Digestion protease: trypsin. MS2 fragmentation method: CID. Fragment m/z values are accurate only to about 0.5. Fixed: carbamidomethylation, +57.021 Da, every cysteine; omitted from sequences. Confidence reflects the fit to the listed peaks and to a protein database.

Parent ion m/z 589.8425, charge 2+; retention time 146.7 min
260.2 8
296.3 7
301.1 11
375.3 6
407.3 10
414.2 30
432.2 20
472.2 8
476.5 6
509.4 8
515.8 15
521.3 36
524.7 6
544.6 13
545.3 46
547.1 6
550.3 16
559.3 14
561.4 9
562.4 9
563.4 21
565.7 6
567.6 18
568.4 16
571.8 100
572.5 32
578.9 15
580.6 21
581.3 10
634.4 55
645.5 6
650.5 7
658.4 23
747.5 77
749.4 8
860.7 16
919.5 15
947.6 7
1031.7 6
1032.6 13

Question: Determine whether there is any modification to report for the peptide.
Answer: Yes. On the peptide: carbamylation on the N-terminus.

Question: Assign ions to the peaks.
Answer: 260.2 = y2 +LK | 407.3 = y3 +F | 521.3 = y4 +N | 634.4 = y5 +I | 747.5 = y6 +L | 860.7 = y7 +L | 947.6 = y8 +S | 432.2 = b4 | 545.3 = b5 +L | 658.4 = b6 +I | 919.5 = b8 +NF | 1032.6 = b9 +L | 1031.7 = y9-NH3 | 515.8 = y9-H2O^2+ | 301.1 = b3-H2O | 414.2 = b4-H2O

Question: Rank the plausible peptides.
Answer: [+43.0058]-STSLLINFLK (0.90)

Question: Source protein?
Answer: SPbeta prophage-derived sublancin-168-processing and transport ATP-binding protein SunT (sunT, P68579), residues 343 to 352.

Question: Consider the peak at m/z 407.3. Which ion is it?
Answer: m/z 407.3 is due to y3, that is, the last 3 residues (FLK), charge 1+.

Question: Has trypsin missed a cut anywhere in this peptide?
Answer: No, none.